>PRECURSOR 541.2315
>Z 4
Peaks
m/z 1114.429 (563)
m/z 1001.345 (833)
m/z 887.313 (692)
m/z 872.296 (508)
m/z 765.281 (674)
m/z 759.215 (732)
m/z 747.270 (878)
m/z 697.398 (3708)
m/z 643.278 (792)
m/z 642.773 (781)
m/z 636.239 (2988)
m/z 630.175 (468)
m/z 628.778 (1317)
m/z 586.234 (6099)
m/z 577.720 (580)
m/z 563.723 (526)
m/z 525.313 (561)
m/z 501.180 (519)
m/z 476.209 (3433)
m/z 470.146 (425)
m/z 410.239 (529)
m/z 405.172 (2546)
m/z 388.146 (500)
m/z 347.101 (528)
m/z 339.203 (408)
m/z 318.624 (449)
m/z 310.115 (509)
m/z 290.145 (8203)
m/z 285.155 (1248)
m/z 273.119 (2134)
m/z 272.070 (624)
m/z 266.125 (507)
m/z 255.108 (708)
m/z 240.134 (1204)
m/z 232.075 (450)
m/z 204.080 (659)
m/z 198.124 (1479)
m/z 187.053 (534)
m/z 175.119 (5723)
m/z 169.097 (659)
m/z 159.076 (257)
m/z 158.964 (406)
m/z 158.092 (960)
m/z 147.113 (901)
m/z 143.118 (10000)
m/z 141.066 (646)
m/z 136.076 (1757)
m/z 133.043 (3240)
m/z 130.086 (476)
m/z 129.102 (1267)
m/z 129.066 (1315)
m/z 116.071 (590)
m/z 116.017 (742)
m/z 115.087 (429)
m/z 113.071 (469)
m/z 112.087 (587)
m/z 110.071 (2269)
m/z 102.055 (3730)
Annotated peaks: {"175.119": "y(1) +R", "290.145": "y(2) +D", "405.172": "y(3) +D", "476.209": "y(4) +A", "636.239": "y(5) +C[Carbamidomethyl]", "318.624": "y(5)^2+", "765.281": "y(6) +E", "285.155": "b(2) +[Carbamidomethyl]-IN", "586.234": "b(9)^2+", "642.773": "b(10)^2+ +L", "158.092": "y(1)-17", "273.119": "y(2)-17", "388.146": "y(3)-17", "747.270": "y(6)-18", "198.124": "b(3)-18^2+", "577.720": "b(9)-17^2+", "143.118": "a(1)", "204.080": "C[Carbamidomethyl]A-28 internal", "232.075": "C[Carbamidomethyl]A internal", "310.115": "HGD internal", "347.101": "C[Carbamidomethyl]AD internal", "470.146": "C[Carbamidomethyl]HGD internal", "102.055": "E immonium", "110.071": "H immonium", "112.087": "R-17 immonium", "133.043": "C(cam) immonium", "643.278": "b(10)^2+ isotope"}
Candidates, best first:
  [Carbamidomethyl]-INKEC[Carbamidomethyl]C[Carbamidomethyl]HGDLLEC[Carbamidomethyl]ADDR [0.75]

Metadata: Species of origin: Rattus norvegicus. The sample: method: nanoLC-MS/MS, data-dependent acquisition, label-free. For digestion, trypsin was used.